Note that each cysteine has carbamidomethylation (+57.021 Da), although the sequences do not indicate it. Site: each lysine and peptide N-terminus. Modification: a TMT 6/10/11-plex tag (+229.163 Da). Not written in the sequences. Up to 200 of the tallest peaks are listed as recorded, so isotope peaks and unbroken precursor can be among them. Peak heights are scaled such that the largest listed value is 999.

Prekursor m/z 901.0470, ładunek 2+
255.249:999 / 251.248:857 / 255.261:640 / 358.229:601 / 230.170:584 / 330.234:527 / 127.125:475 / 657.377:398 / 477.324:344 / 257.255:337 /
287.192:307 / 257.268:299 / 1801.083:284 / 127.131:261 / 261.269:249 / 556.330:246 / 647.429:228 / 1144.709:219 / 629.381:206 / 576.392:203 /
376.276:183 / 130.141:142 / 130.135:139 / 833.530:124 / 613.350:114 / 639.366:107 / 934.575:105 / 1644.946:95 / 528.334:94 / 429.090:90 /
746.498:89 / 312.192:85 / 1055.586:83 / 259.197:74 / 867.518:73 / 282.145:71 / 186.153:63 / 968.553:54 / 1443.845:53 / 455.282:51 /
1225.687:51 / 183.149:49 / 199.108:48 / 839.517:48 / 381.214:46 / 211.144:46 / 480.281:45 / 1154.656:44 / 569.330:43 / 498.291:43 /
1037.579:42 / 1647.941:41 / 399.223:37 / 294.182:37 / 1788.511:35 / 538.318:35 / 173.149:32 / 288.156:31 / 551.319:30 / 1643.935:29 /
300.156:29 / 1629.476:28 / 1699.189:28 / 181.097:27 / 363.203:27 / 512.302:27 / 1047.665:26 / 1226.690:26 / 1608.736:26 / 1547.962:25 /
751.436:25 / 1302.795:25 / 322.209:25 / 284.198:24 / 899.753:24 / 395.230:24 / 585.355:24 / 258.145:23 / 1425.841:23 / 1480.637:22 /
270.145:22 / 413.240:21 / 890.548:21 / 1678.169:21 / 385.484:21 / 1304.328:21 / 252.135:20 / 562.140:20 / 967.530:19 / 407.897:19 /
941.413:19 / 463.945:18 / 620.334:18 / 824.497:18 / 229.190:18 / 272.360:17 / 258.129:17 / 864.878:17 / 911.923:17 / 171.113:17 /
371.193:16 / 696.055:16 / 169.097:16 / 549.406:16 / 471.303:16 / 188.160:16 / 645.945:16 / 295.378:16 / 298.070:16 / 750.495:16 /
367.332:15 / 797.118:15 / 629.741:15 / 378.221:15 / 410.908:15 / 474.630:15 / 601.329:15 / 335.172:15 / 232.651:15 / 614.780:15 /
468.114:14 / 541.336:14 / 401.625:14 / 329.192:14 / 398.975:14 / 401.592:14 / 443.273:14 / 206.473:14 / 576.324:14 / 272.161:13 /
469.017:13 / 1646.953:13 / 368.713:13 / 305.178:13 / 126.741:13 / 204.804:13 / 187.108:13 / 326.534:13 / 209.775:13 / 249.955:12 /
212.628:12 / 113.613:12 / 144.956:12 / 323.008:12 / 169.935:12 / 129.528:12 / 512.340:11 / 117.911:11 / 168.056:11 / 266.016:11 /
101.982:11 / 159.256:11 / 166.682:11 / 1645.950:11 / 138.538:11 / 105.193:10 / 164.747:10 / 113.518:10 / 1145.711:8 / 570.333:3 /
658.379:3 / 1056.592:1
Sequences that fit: {"GAPTTPLTSVAVTK": "99%"}
Chemical formula: C75[13C]8H143N17[15N]2O24; Calculated monoisotopic mass: 1800.0762 Da; Precursor mass error: +1.8 ppm; Share of listed intensity explained: 55%; Observed mass: 1800.079 Da; Order not fixed by the main ion series: none
Assigned peaks: b2 (358.229), tag ion (230.170), a2 (330.234), reporter ion (127.125), b5 (657.377), y2 (477.324), b1 (287.192), p (1801.083), reporter ion (127.131), b4 (556.330), y4 (647.429), y9 (1144.709), a5 (629.381), y3 (576.392), y1 (376.276), reporter ion (130.141), reporter ion (130.135), y6 (833.530), b5-H2O (639.366), y7 (934.575), a4 (528.334), y5 (746.498), internal TPL (312.192), b9 (1055.586), a1 (259.197), b7 (867.518), internal PTT-H2O (282.145), b8 (968.553), b3 (455.282), a7 (839.517), b10 (1154.656), internal PLTSVA (569.330), internal PLTSV (498.291), b9-H2O (1037.579), internal PLTS (399.223), internal TPL-H2O (294.182), b4-H2O (538.318), internal TSV (288.156), internal PTT (300.156), y8 (1047.665), internal SVA (258.145), internal APT (270.145), internal TTPL (413.240), internal APT-H2O (252.135), internal APTT (371.193), internal AVT (272.161), y9 M+1 (1145.711), internal PLTSVA M+1 (570.333), b5 M+1 (658.379), b9 M+1 (1056.592)

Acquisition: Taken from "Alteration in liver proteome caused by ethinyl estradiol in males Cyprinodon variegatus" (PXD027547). The sample originates from Cyprinodon variegatus. Sample details: run type: fraction series; material: liver; sex: male; TMT mix: 5 ethinyl estradiol 100 ng/L pools and 5 solvent control (DMSO) pools; time: 7 days exposure. The protease here was trypsin. MS used: LTQ Orbitrap Elite.